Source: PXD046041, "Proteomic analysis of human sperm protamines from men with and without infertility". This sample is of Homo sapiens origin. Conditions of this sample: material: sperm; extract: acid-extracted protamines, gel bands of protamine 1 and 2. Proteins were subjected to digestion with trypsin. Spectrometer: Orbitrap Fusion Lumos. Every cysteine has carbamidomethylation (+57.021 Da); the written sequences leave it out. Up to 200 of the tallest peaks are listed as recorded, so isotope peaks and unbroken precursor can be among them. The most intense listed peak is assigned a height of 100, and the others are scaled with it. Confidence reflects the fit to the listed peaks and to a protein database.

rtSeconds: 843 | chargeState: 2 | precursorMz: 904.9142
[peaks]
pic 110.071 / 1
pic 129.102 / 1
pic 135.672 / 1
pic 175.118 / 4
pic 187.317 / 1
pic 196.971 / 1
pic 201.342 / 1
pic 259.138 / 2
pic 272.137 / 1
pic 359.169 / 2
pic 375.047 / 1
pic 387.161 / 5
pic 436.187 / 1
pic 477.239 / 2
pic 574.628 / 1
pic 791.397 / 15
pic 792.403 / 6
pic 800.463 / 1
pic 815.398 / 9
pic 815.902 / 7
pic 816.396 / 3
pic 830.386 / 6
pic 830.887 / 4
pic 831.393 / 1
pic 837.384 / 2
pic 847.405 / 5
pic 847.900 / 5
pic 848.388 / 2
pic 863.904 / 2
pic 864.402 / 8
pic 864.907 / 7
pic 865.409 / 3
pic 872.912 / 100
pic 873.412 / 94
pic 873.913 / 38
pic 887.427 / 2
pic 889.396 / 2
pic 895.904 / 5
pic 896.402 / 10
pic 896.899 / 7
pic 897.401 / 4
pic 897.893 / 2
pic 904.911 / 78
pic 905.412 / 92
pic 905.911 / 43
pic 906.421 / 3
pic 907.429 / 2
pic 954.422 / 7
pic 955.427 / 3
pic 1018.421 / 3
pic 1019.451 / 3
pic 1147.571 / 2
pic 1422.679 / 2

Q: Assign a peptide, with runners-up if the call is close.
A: DRDM[Oxidation]QQLDSNLNSTR (0.99)

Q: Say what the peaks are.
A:
| m/z | ion |
|---|---|
| 175.118 | y1 |
| 477.239 | y4 |
| 791.397 | y7 |
| 1147.571 | y10 |
| 1422.679 | y12 |
| 847.405 | y14++ |
| 272.137 | b2 |
| 387.161 | b3 |
| 1018.421 | b8 |
| 259.138 | y2-NH3 |
| 889.396 | y8-NH3 |
| 815.398 | y14-CH4SO++ |
| 954.422 | b8-CH4SO |
| 359.169 | a3 |
| 872.912 | parent-CH4SO++ |
| 895.904 | parent-H2O++ |
| 896.402 | parent-NH3++ |
| 904.911 | parent++ |
| 792.403 | y7 M+1 |
| 815.902 | y14-CH4SO++ M+1 |
| 847.900 | y14++ M+1 |
| 873.412 | parent-CH4SO++ M+1 |
| 873.913 | parent-CH4SO++ M+2 |
| 896.899 | parent-NH3++ M+1 |
| 897.401 | parent-NH3++ M+2 |
| 905.412 | parent++ M+1 |
| 905.911 | parent++ M+2 |
| 955.427 | b8-CH4SO M+1 |

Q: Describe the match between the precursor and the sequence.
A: The calculated m/z is 904.9132, so the error is +1.1 ppm.

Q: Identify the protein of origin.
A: Mitochondria-eating protein (SPATA18, Q8TC71), residues 118 to 132.